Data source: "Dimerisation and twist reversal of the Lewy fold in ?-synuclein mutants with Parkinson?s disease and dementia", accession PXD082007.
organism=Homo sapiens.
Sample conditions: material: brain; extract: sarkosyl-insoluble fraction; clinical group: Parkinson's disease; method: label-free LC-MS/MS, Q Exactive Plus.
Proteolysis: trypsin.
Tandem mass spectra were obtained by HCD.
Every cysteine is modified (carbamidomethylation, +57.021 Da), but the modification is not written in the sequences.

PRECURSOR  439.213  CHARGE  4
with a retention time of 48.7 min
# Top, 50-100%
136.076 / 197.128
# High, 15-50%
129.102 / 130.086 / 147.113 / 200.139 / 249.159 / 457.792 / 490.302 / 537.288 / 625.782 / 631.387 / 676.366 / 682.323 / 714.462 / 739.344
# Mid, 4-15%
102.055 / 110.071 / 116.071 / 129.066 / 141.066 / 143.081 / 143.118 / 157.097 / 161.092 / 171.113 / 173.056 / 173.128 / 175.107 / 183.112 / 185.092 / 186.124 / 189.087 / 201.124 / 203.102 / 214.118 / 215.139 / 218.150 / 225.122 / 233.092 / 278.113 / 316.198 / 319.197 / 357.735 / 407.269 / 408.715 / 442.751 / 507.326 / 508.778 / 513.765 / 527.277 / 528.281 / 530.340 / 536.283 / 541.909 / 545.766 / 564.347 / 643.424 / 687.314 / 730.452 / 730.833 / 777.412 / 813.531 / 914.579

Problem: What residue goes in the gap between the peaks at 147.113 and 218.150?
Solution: Subtraction gives 71.037, which matches the residue mass of alanine (A) (71.037).

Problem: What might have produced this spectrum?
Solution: IYNLCAERHYDTAK
How sure: confident, 99%

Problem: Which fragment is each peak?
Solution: [(102.055, "imm E"), (110.071, "imm H"), (129.102, "y1-H2O"), (130.086, "y1-NH3"), (136.076, "imm Y"), (147.113, "y1"), (200.139, "y2-H2O"), (201.124, "y2-NH3"), (218.150, "y2"), (249.159, "a2"), (319.197, "y3"), (545.766, "y9(2+)"), (625.782, "y10(2+)"), (682.323, "y11(2+)"), (730.833, "y12-NH3(2+)"), (739.344, "y12(2+)")]

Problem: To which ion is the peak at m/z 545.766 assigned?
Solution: The identity of the m/z 545.766 peak is y9(2+): the last 9 residues (AERHYDTAK), charge 2+.